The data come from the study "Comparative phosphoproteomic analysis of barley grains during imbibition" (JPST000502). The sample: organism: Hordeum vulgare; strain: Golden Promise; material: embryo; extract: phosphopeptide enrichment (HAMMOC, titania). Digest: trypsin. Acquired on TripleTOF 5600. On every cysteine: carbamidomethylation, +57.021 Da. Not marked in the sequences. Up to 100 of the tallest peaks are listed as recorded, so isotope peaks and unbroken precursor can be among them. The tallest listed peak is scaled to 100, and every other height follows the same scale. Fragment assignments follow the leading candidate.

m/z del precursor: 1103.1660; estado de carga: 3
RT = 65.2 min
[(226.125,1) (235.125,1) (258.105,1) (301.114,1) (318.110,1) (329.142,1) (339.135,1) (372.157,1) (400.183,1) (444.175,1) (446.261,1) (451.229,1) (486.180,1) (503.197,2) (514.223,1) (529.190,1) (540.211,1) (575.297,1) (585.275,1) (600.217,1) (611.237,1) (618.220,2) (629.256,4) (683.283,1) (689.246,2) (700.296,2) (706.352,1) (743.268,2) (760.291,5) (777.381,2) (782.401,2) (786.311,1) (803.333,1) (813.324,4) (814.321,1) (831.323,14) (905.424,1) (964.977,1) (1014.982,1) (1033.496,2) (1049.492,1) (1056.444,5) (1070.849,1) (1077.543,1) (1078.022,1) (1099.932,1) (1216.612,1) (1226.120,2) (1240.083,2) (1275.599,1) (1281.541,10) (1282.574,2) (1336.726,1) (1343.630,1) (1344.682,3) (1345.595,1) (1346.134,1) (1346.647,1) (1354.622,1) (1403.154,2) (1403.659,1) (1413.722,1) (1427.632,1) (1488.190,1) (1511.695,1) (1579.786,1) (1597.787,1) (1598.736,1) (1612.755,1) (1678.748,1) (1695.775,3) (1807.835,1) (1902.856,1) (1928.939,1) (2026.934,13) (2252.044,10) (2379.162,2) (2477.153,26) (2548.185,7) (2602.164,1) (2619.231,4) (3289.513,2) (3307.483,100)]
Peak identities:
301.114: DGQ internal
318.110: b3
446.261: y4
451.229: PQPGA internal
503.197: b5
575.297: y5
600.217: b6-H2O
618.220: b6
689.246: b7
706.352: y6
743.268: b8-NH3
760.291: b8
777.381: y7
803.333: a9
813.324: b9-H2O
814.321: b9-H2O iso1
831.323: b9
964.977: y18-H3PO4^2
1033.496: y9
1049.492: y19^2
1056.444: b11
1077.543: y21-H3PO4^2
1281.541: b14
1344.682: y12
1403.154: y27^2
1403.659: y27^2 iso1
1413.722: y13-H3PO4
1511.695: y13
1597.787: y15-H3PO4
1678.748: y15-NH3
1695.775: y15
1928.939: y18-H3PO4
2026.934: y18
2252.044: y21
2379.162: y23-H3PO4
2477.153: y23
2548.185: y24
2602.164: b26
2619.231: y25
3307.483: parent
Assignment: AMDGQDAAAPQPGAPPHPSS(+79.97)PLTQQAMELEGK
ID confidence: leaning
Close rivals: AMDGQDAAAPQPGAPPHPS(+79.97)SPLTQQAMELEGK - doubtful
The doubt is over which residue is modified.